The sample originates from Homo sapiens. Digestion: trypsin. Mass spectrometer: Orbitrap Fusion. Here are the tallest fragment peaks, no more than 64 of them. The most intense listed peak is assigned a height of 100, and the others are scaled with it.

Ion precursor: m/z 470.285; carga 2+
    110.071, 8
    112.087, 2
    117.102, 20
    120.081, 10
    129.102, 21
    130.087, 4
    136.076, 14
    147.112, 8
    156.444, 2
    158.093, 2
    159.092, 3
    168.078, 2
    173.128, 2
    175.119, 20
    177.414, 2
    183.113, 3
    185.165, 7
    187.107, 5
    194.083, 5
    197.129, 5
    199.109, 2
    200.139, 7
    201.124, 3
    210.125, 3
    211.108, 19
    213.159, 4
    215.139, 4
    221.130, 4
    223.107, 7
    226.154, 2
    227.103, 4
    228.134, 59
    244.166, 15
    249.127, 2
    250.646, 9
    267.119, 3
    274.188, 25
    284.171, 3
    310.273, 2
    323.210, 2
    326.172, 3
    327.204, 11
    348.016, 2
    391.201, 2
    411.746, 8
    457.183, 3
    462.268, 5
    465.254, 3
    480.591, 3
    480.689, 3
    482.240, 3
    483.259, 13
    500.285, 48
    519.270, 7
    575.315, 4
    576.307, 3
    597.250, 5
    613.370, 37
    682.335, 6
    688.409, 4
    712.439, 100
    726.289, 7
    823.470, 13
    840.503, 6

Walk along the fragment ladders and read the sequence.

Precursor: m/z 470.285; charge: 2+; neutral mass: 938.555 Da.

Take water plus a proton (19.018) as the start and read the y series from the C-terminus:
y1 175.119: +156.101 = R
y2 274.188: +99.069 = V
y4 500.285: +226.097 = possibly E + P (order not shown)
y5 613.370: +113.085 = L/I
y6 712.439: +99.069 = V
y7 840.503: +128.064 = Q
The last y ion falls 99.06 short of MH+, which corresponds to V

The b-ion series, read from the N-terminus, with a start of 1.007 (one proton):
b2 228.134: +227.127 = possibly A + R, or L/I + N, or Q + V (order not shown)
b3 327.204: +99.070 = V

Combined: VQVL[226.097 Da]VR. These steps give only the mass of each gap. Read L as L or I.

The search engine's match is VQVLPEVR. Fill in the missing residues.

226.097 Da is PE, whose residues add up to 226.095.
Peptide mass: 938.555 Da (calculated).

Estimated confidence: very strong
Marked peaks:
m/z 175.12: y1
m/z 274.19: y2
m/z 500.29: y4
m/z 250.65: y4(2+)
m/z 613.37: y5
m/z 712.44: y6
m/z 840.50: y7
m/z 228.13: b2
m/z 327.20: b3
m/z 158.09: y1-17
m/z 483.26: y4-17
m/z 823.47: y7-17
m/z 411.75: y7-18(2+)
m/z 210.13: b2-18
m/z 211.11: b2-17
m/z 200.14: a2
m/z 185.17: internal-VL-28
m/z 199.11: internal-PE-28
m/z 213.16: internal-VL
m/z 227.10: internal-PE
m/z 326.17: internal-PEV
m/z 112.09: immonium R-17